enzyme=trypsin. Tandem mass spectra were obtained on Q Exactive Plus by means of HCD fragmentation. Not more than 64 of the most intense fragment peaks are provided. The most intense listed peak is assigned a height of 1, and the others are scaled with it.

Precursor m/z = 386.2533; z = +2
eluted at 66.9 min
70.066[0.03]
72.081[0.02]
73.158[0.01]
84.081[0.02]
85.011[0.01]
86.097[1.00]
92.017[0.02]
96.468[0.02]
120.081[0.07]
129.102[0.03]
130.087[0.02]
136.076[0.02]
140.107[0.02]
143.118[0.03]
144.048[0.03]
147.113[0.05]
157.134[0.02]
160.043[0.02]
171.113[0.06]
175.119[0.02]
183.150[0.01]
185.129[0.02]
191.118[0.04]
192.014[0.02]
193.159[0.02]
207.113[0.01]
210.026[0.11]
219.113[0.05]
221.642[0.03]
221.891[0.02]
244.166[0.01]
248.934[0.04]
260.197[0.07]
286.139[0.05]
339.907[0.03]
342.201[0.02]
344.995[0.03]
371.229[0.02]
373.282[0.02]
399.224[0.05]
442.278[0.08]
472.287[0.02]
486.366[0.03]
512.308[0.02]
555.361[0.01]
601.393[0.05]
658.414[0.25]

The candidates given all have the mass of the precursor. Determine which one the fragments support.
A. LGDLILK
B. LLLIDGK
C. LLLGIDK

Option A: LGDLILK. Matches (b and y ions) = 10 for A, 2 for B and 2 for C.

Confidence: 99%
Fragment matches:
m/z 147.113: y1
m/z 260.197: y2
m/z 373.282: y3
m/z 486.366: y4
m/z 601.393: y5
m/z 658.414: y6
m/z 171.113: b2
m/z 286.139: b3
m/z 399.224: b4
m/z 512.308: b5
m/z 129.102: y1-H2O
m/z 130.087: y1-NH3
m/z 143.118: a2
m/z 371.229: a4
m/z 342.201: int. DLI
m/z 84.081: imm. K-NH3
m/z 86.097: imm. L/I